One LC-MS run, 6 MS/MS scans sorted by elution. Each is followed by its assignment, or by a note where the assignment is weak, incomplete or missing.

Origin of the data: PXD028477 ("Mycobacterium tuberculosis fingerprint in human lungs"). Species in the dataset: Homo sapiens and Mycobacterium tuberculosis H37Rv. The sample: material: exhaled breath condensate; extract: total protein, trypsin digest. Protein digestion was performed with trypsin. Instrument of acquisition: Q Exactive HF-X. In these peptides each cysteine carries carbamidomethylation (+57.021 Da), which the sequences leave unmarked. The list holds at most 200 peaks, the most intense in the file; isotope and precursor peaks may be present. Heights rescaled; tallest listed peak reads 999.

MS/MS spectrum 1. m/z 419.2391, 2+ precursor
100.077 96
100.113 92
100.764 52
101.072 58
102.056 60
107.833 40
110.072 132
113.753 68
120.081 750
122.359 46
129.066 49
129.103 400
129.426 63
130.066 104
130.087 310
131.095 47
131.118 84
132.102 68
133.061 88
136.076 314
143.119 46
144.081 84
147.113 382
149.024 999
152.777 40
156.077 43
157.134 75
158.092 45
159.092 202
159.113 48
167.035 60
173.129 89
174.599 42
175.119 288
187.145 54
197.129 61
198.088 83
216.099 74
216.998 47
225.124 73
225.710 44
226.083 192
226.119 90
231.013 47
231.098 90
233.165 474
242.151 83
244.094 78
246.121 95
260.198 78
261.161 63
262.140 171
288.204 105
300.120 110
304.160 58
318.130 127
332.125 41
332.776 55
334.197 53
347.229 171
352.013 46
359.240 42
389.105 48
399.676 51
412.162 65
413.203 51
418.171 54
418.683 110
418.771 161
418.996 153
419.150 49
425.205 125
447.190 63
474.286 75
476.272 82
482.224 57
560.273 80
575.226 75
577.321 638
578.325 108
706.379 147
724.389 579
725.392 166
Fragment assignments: 102.056 imm(E); 120.081 imm(F); 129.103 y(1)-H2O; 130.087 y(1)-NH3; 147.113 y(1); 233.165 a(2); 260.198 y(2); 261.161 b(2); 300.120 internal TES-H2O; 318.130 internal TES; 347.229 y(3); 476.272 y(4); 560.273 b(5)-H2O; 577.321 y(5); 578.325 y(5) 13C; 706.379 y(6)-H2O; 724.389 y(6); 725.392 y(6) 13C
Possible identities:
- IFTESIK (95%)
Error: -0.9 ppm
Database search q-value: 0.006

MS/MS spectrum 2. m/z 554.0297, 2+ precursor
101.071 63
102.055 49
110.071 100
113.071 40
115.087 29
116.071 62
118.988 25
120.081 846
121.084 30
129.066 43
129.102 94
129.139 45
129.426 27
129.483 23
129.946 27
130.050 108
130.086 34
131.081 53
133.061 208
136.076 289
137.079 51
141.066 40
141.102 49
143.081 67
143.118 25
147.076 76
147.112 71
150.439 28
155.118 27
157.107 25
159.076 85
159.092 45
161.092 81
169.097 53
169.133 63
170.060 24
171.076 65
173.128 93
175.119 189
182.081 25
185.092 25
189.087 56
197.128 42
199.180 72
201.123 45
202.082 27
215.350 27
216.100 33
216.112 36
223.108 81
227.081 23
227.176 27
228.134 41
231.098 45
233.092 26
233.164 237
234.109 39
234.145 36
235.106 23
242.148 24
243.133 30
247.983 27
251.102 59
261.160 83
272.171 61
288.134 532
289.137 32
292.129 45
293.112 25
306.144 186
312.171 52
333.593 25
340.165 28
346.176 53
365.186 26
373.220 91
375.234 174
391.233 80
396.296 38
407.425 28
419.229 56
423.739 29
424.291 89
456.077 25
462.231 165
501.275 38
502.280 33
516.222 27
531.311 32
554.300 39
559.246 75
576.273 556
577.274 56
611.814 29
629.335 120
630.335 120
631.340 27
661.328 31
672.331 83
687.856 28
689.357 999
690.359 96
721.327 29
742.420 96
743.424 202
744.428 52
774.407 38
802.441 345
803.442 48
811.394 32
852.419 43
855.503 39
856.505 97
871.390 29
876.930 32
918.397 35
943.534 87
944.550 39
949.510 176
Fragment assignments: no assignments
Possible identities: unidentified
Several fragments fit a peptide of similar m/z: GTFIINGTER [z=2] - 159.076 b(2); 175.119 y(1); 306.144 b(3); 419.229 b(4); 462.231 y(4); 576.273 y(5); 689.357 y(6); 802.441 y(7); 949.510 y(8)

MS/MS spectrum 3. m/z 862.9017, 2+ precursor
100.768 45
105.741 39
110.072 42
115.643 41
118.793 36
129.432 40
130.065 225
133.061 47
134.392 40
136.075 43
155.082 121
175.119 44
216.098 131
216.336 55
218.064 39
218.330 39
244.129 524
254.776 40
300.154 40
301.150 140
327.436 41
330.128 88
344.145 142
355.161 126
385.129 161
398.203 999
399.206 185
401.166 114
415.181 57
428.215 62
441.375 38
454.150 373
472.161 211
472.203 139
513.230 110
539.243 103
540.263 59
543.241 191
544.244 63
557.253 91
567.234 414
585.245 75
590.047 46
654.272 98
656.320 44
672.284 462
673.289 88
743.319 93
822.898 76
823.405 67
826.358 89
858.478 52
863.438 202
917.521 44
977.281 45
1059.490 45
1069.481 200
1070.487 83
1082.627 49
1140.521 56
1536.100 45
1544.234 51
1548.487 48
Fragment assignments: 244.129 y(3); 301.150 y(4); 330.128 internal DDV; 344.145 b(3); 355.161 internal PEQ; 398.203 y(5); 399.206 y(5) 13C; 401.166 internal DDVA; 415.181 internal TTDP; 513.230 y(6); 557.253 internal PEQTT; 656.320 b(7); 672.284 internal PEQTTD; 673.289 internal PEQTTD 13C; 826.358 y(9)-NH3; 1069.481 y(11); 1070.487 y(11) 13C; 1140.521 y(12)
Possible identities:
- IDDVAAAPEQTTDPGPGA (90%)
Error: -0.7 ppm
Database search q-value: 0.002

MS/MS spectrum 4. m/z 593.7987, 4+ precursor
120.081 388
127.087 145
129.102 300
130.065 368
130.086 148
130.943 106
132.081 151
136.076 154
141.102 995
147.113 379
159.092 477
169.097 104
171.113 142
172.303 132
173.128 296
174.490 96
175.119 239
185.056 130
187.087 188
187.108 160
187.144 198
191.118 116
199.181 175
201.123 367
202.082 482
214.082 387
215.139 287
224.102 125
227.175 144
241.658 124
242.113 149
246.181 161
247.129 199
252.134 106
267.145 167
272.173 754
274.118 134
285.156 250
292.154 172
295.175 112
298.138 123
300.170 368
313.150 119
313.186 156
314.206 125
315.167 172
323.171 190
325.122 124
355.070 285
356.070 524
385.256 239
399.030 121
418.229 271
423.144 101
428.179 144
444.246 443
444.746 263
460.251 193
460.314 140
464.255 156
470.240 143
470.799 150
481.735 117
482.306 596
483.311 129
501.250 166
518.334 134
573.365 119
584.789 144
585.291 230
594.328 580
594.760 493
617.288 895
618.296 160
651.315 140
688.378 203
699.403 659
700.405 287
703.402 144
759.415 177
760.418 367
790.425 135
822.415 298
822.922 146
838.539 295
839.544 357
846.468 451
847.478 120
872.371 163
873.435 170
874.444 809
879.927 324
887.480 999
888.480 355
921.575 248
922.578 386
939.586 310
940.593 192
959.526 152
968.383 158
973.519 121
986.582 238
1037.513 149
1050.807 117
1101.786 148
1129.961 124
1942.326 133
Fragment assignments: no assignments
Possible identities: no confident match

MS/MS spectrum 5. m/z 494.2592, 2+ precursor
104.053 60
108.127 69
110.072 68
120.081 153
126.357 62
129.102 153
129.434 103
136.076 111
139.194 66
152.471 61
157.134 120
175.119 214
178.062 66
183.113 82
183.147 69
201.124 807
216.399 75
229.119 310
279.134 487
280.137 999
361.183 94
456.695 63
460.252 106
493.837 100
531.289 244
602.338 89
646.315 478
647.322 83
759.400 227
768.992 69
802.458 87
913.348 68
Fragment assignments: 175.119 y(1); 201.124 a(2); 229.119 b(2); 361.183 y(3); 460.252 y(4); 531.289 y(5); 646.315 y(6); 647.322 y(6) 13C; 759.400 y(7)
Possible identities:
- DLLDAVADR (98%)
Error: +0.6 ppm
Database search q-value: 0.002

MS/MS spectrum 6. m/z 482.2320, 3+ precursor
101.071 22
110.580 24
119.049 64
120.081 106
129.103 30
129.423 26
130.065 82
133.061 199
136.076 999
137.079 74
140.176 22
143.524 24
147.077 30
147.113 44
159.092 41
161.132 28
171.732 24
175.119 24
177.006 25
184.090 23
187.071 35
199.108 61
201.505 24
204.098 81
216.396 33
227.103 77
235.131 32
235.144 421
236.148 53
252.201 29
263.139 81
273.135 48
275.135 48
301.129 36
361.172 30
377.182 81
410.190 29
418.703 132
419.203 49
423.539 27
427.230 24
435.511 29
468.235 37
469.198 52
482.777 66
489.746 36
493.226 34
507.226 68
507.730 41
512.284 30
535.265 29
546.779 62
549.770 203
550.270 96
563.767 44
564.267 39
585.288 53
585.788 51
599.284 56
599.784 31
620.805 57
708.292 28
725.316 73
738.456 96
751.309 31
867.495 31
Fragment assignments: no assignments
Possible identities: not identified